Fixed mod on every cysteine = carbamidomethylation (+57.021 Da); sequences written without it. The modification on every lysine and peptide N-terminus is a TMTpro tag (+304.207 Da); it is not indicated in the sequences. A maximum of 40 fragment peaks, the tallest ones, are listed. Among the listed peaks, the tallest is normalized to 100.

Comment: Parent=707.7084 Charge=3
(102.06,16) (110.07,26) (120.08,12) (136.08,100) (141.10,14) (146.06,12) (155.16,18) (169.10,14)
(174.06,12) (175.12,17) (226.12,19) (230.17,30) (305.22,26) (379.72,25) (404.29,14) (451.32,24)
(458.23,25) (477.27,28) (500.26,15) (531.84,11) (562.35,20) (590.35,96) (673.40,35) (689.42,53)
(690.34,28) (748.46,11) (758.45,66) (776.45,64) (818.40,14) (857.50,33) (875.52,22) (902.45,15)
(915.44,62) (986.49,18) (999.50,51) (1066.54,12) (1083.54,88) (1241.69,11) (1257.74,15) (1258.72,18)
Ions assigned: 175.12 is y1 | 690.34 is y5 | 818.40 is y6 | 915.44 is y7 | 458.23 is y7(2+) | 986.49 is y8 | 1083.54 is y9 | 477.27 is b2 | 590.35 is b3 | 689.42 is b4 | 776.45 is b5 | 875.52 is b6 | 758.45 is b5-H2O | 857.50 is b6-H2O | 562.35 is a3 | 141.10 is int. PA-CO | 169.10 is int. PA | 226.12 is int. PQ | 110.07 is immonium H | 136.08 is immonium Y | 305.22 is tag ion
Candidate sequences:
1. DGLVSVYPAPQYQSHR (near certain, 99%)
Modifications: only the fixed ones; Molecular formula: C89[13C]7H146N24[15N]2O28; Theoretical neutral mass: 2120.0975 Da; Bonds covered: 11 of 15; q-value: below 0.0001; Protein: Synapse differentiation-inducing gene protein 1 (Syndig1, A2ANU3); Protein positions: 37-52; Taxon: Mus musculus; Neutral mass: 2120.103 Da

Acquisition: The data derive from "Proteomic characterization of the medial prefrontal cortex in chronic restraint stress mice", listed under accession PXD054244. The sample under study is from Mus musculus. The sample: material: medial prefrontal cortex. The sample was digested using trypsin. The instrument in this experiment was Orbitrap Fusion Lumos.